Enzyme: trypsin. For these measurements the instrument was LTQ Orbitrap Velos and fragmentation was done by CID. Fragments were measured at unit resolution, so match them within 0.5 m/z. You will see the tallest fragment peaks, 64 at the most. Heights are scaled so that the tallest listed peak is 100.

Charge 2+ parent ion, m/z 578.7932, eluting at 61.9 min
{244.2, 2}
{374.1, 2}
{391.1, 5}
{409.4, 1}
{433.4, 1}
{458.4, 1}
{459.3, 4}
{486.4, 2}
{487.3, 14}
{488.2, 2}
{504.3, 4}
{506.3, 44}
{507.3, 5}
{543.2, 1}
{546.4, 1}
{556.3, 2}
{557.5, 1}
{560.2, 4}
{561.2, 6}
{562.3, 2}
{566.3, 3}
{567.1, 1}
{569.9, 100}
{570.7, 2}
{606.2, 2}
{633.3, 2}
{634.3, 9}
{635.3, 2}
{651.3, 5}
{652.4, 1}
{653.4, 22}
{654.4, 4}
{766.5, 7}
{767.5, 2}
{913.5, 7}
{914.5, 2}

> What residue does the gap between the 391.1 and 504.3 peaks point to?
The two peaks differ by 113.2; this matches leucine or isoleucine (L/I), residue mass 113.1.

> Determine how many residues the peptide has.
9 residues in total.

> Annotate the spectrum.
506.3	y4
653.4	y5
766.5	y6
913.5	y7
391.1	b3
504.3	b4
651.3	b5
486.4	b4-H2O
487.3	b4-NH3
633.3	b5-H2O
634.3	b5-NH3
569.9	precursor-H2O++
488.2	b4-NH3 13C
507.3	y4 13C
652.4	b5 13C
654.4	y5 13C
767.5	y6 13C
914.5	y7 13C

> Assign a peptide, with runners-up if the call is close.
{"QDFLFPAYR": 0.99}

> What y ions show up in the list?
y4, y5, y6 and y7.

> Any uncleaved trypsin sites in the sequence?
Missed cleavages: none.

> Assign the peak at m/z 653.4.
It is y5 at m/z 653.4: the last 5 residues (FPAYR), charge 1+.